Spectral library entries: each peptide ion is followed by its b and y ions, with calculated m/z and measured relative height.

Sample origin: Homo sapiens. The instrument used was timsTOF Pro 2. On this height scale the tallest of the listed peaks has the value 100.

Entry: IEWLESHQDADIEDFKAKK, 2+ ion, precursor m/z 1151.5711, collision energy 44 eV
621.408	86	y5
736.435	100	y6
978.562	88	y8
1023.489	10	b8
1138.516	24	b9
1164.626	29	y10
1681.734	36	b14

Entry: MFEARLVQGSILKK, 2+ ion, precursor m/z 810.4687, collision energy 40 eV
275.208	54	y2
388.292	86	y3
408.159	48	b3
645.429	50	y6
748.381	31	b6
773.488	52	y7
847.449	65	b7
872.556	100	y8
975.508	43	b8
1032.530	31	b9
1119.562	50	b10
1232.646	21	b11
1345.730	88	b12
1473.825	46	b13

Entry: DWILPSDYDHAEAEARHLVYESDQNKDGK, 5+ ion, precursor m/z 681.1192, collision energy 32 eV
302.114	100	b2
319.161	42	y3
415.198	64	b3
446.212	59	y8 2+
561.299	10	y5
641.799	61	y11 2+
804.385	15	y7
844.921	68	y14 2+
891.417	27	y8
980.480	64	y17 2+
1020.459	27	y9
1080.519	50	y19 2+
1183.523	36	y10
1345.608	49	y23 2+